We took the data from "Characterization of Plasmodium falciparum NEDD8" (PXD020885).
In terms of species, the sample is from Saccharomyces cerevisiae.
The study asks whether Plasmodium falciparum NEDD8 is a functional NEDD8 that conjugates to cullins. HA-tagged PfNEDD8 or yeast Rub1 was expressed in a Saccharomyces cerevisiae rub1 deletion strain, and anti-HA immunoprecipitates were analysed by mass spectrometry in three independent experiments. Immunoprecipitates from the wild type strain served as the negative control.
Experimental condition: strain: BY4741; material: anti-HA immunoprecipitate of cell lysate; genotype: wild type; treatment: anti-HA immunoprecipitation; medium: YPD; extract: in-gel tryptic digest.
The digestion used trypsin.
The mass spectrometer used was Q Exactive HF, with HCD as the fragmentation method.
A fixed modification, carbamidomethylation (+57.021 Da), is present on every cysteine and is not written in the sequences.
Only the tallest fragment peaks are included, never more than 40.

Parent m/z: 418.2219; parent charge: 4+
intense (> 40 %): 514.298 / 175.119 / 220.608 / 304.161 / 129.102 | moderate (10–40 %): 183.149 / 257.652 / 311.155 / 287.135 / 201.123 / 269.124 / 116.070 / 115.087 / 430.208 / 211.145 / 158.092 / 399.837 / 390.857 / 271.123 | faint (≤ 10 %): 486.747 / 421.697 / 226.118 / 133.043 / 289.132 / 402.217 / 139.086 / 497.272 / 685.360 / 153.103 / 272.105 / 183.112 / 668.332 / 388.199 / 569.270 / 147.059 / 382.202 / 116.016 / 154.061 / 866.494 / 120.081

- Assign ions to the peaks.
  133.043 [a1] | 158.092 [y1-NH3] | 175.119 [y1] | 183.149 [internal-LP-CO] | 211.145 [internal-LP] | 257.652 [y4 2+] | 271.123 [b2-H2O] | 272.105 [b2-NH3] | 287.135 [y2-NH3] | 289.132 [b2] | 304.161 [y2] | 388.199 [b3] | 421.697 [b7-NH3 2+] | 430.208 [b7 2+] | 486.747 [b8 2+] | 497.272 [y4-NH3] | 514.298 [y4]

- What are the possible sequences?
  CKVNNKDLPSPIER
Match probability: 95%

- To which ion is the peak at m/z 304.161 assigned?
  The peak at m/z 304.161 is assigned to y2, which represents the last 2 residues (ER), charge 1+.

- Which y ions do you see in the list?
  y1, y2 and y4.

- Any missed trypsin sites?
  n = 2; after K2 and K6.